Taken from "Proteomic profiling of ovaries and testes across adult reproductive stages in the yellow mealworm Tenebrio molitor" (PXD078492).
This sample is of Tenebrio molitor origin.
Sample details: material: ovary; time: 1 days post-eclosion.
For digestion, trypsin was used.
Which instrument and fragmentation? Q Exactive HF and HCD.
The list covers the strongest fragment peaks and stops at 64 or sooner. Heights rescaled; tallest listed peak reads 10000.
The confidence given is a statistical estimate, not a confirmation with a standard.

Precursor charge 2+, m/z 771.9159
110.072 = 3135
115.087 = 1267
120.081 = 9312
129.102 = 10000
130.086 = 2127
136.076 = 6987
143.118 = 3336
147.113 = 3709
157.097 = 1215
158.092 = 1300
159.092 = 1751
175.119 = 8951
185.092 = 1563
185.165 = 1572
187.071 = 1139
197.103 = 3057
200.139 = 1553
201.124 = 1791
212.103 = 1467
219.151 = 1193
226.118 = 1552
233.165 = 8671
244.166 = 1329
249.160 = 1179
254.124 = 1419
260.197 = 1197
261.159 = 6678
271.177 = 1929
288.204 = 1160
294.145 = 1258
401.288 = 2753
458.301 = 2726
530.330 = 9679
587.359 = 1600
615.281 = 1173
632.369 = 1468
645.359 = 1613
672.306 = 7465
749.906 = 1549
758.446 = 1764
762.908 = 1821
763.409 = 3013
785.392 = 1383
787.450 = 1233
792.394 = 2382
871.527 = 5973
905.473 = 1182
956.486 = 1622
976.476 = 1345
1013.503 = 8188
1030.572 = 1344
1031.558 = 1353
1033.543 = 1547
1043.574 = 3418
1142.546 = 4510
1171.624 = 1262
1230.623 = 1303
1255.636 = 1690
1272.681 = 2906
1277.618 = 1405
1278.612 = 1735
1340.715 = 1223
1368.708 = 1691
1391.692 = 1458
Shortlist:
- [Carbamidomethyl]-GRTQGDILDEILR [0.65]
Observed mass: 1541.817 Da
Marked peaks:
ion	m/z
y1-NH3	158.092
y1	175.119
b2-NH3	254.124
y2-NH3	271.177
y2	288.204
y3	401.288
y4	530.330
y5	645.359
b6	672.306
y6	758.446
parent-H2O++	762.908
parent-NH3++	763.409
b7	785.392
y7	871.527
b9	1013.503
y9	1043.574
b10	1142.546
y10	1171.624
b11	1255.636
y11	1272.681
a12	1340.715
b12	1368.708